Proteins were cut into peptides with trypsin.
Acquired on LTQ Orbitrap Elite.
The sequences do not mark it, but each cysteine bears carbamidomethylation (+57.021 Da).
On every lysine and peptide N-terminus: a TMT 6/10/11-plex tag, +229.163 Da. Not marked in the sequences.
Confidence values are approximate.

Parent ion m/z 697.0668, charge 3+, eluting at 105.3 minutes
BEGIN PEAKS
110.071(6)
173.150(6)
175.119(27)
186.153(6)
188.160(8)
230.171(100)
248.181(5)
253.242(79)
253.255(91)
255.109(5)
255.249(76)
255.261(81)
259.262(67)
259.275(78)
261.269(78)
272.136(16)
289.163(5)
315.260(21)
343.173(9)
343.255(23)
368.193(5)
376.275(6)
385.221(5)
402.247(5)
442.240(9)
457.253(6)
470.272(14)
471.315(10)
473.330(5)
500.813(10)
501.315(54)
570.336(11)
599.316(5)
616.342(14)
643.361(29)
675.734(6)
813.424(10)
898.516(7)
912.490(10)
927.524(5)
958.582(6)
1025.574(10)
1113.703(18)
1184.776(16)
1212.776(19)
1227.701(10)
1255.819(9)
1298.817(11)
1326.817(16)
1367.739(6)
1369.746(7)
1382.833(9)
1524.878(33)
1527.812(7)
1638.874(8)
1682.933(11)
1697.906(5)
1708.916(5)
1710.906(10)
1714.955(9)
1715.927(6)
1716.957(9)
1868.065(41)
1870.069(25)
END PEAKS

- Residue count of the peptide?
  14 amino acid residues.

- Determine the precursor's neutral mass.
  Neutral mass = 3 × (m/z − 1.00728) = 2088.179 Da.

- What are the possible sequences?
  IQGDKLVNM(ox)DVLNR (0.99)

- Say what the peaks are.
  230.171 → tag ion
501.315 → y4
1524.878 → b10-CH4SO
643.361 → b4
175.119 → y1
343.255 → b1
315.260 → a1
1212.776 → b7
1113.703 → b6
272.136 → y2-NH3
1326.817 → b8
1184.776 → a7
616.342 → y5
1298.817 → a8
1682.933 → y13-CH4SO
471.315 → b2
500.813 → b5(2+)
1025.574 → y9-CH4SO
813.424 → y7-CH4SO
912.490 → y8-CH4SO
1382.833 → y10-CH4SO
675.734 → precursor-CH4SO(3+)
385.221 → y3-NH3
402.247 → y3
289.163 → y2
599.316 → y5-NH3

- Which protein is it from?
  Vitellogenin (MGAL_10B083961, A0A8B6F3S5), residues 1732 to 1745.

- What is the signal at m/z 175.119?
  m/z 175.119 is identified as y1, representing the last residue (R), charge 1+.